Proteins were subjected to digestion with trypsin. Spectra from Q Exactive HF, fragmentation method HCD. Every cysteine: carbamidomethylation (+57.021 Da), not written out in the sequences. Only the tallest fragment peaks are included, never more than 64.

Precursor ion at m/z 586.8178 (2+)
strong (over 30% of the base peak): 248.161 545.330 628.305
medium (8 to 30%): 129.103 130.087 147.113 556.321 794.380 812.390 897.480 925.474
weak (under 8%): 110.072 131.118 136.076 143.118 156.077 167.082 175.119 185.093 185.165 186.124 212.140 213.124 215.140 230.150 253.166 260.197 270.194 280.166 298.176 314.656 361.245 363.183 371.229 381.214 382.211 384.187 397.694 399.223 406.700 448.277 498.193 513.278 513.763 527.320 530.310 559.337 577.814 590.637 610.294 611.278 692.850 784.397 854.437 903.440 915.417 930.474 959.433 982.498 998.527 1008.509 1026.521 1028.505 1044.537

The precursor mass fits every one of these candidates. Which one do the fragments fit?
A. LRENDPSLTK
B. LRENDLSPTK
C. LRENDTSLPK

Option A.

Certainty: 99%
Marked peaks: 129.103: y1-H2O, 130.087: y1-NH3, 147.113: y1, 167.082: int. PS-H2O, 185.093: int. PS, 215.140: int. LT, 230.150: y2-H2O, 248.161: y2, 253.166: b2-NH3, 270.194: b2, 280.166: int. PSL-H2O, 298.176: int. PSL, 314.656: b5++, 361.245: y3, 363.183: b6++, 382.211: b3-NH3, 397.694: b7-H2O++, 399.223: int. PSLT, 406.700: b7++, 448.277: y4, 513.278: b4, 513.763: b9++, 527.320: y5-H2O, 545.330: y5, 577.814: p-H2O++, 610.294: b5-H2O, 611.278: b5-NH3, 628.305: b5, 784.397: a7, 794.380: b7-H2O, 812.390: b7, 897.480: a8, 903.440: y8, 925.474: b8, 998.527: a9, 1008.509: b9-H2O, 1026.521: b9